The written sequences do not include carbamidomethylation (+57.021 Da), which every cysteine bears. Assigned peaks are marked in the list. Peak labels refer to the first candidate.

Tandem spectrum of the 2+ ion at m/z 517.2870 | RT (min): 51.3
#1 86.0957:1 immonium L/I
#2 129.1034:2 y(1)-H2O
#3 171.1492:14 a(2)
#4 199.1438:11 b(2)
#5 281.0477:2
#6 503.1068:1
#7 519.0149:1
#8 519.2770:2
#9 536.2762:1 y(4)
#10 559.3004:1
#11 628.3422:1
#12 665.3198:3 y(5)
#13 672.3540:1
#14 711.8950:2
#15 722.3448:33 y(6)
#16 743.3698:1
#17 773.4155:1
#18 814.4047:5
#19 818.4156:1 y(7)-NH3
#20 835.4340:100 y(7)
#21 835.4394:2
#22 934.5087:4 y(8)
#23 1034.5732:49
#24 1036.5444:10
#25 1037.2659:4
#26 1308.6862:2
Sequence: VVLGENFQK
ID confidence: 0.99
PTMs: none; Chemical formula: C47H76N12O14; Calculated mass: 1032.5604 Da; Precursor error: -0.9 ppm; Matched intensity: 66%; Backbone bonds with an ion: 5 of 8; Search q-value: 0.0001

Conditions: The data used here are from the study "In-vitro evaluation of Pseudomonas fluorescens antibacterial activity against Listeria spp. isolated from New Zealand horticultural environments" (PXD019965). The sample is from Pseudomonas fluorescens. Pseudomonas fluorescens isolates from an apple packhouse that inhibit Listeria on solid media were profiled by whole-cell lysate proteomics to compare secretion system proteins, especially the type VI secretion system, among strains. Four strains were analysed. Experimental condition: material: cells; medium: BHI broth; time: 24 h growth; extract: whole-cell lysate, tryptic digest. For digestion, trypsin was used. The spectra were recorded on TripleTOF 6600.